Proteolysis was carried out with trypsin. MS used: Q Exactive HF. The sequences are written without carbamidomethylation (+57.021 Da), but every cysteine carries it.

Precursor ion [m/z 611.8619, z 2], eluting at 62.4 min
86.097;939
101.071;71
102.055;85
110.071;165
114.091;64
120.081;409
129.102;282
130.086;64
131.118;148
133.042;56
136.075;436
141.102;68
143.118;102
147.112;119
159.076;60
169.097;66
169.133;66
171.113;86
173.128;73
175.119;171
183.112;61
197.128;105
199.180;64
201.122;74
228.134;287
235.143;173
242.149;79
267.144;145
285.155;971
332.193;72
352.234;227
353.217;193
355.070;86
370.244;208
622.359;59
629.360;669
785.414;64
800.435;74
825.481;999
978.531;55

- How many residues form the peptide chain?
  Number of residues: 13.

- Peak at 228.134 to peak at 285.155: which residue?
  Observed 57.021, residue mass 57.021, matched to glycine (G).

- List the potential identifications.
  LNGIPVPSIGAGK (prob. 0.99)

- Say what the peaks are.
  y9: 825.481
b3: 285.155
imm. L/I: 86.097
y7: 629.360
b2: 228.134
y1-H2O: 129.102
b3-H2O: 267.144
y1: 147.112
PV internal: 197.128
GI-CO internal: 143.118
GI internal: 171.113
IGA internal: 242.149
SI internal: 201.122
SI-CO internal: 173.128
y4: 332.193
PV-CO internal: 169.133
y1-NH3: 130.086
SI-H2O internal: 183.112